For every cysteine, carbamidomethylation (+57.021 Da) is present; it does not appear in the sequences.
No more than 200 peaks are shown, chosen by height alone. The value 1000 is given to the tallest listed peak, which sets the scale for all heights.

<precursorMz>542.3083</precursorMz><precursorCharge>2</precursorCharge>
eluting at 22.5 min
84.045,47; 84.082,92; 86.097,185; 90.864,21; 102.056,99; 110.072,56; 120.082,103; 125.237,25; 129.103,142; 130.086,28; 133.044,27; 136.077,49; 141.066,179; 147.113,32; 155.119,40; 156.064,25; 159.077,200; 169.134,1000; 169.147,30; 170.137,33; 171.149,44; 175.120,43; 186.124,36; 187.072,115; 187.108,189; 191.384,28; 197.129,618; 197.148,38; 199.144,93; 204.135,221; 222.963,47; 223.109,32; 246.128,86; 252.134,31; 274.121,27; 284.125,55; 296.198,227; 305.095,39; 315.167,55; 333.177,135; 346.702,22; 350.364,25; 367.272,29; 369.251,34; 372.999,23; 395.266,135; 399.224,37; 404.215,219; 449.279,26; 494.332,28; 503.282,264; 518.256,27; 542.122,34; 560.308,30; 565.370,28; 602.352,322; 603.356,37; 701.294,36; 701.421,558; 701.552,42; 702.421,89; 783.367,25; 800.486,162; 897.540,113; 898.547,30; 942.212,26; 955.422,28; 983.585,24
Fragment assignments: 147.11 y1 +K, 204.14 y2 +G, 333.18 y3 +E, 404.22 y4 +A, 503.28 y5 +V, 602.35 y6 +V, 701.42 y7 +V, 800.49 y8 +V, 897.54 y9 +P, 449.28 y9^2, 187.07 b2 +GE, 284.13 b3 +P, 129.10 y1-18, 130.09 y1-17, 186.12 y2-18, 187.11 y2-17, 315.17 y3-18, 159.08 a2, 296.20 internal PVV, 369.25 internal VVVA, 395.27 internal PVVV, 399.22 internal VVAE, 494.33 internal PVVVV, 565.37 internal PVVVVA, 84.05 Imm-E-18, 84.08 Imm-K-17, 102.06 Imm-E, 603.36 y6+i, 702.42 y7+i, 898.55 y9+i
Top hit: GEPVVVVAEGK 99%
Mods: none
Elemental formula: C48H82N12O16
Precursor mass error: +4.5 ppm
Intensity explained: 53%
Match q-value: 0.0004
Residues whose order the peaks leave open: G1-E2

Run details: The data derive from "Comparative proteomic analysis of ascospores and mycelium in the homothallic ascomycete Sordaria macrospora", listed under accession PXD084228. Taxonomy: Sordaria macrospora. Sample details: genotype: wild type; medium: SWG medium. The protease used was trypsin. Spectra were acquired by HCD fragmentation; the instrument was Q Exactive HF.